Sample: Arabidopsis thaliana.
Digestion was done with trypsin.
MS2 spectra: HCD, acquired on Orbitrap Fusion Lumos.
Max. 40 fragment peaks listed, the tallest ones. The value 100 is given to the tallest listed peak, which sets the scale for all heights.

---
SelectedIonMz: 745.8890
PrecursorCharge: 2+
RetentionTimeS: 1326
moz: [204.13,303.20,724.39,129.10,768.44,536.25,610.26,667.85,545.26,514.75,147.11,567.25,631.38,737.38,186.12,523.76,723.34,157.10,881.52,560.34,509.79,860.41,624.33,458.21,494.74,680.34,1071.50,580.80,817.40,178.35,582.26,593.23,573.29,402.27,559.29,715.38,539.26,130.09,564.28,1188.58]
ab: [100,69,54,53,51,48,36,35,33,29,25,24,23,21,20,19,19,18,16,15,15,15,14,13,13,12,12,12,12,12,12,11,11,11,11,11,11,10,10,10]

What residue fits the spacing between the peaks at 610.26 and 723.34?
Observed difference: 113.08. Matching residue: leucine or isoleucine (L/I). Residue mass: 113.08.

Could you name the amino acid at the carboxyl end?
It is lysine (K).

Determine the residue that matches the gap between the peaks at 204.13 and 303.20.
With a residue mass of 99.07, valine (V) matches the gap of 99.07.

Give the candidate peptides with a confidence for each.
[+43.0058]-LSGGDHIHAGTVVGK (0.90)

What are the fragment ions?
m/z 204.13: y2
m/z 303.20: y3
m/z 129.10: a1
m/z 768.44: y8
m/z 536.25: b11-H2O(2+)
m/z 610.26: b6
m/z 667.85: y14(2+)
m/z 545.26: b11(2+)
m/z 147.11: y1
m/z 631.38: y7
m/z 737.38: prec-NH3(2+)
m/z 186.12: y2-H2O
m/z 723.34: b7
m/z 157.10: b1
m/z 881.52: y9
m/z 560.34: y6
m/z 509.79: y10(2+)
m/z 860.41: b8
m/z 624.33: y13(2+)
m/z 494.74: b10(2+)
m/z 1071.50: b11-H2O
m/z 582.26: a6
m/z 402.27: y4
m/z 130.09: y1-NH3
m/z 1188.58: b12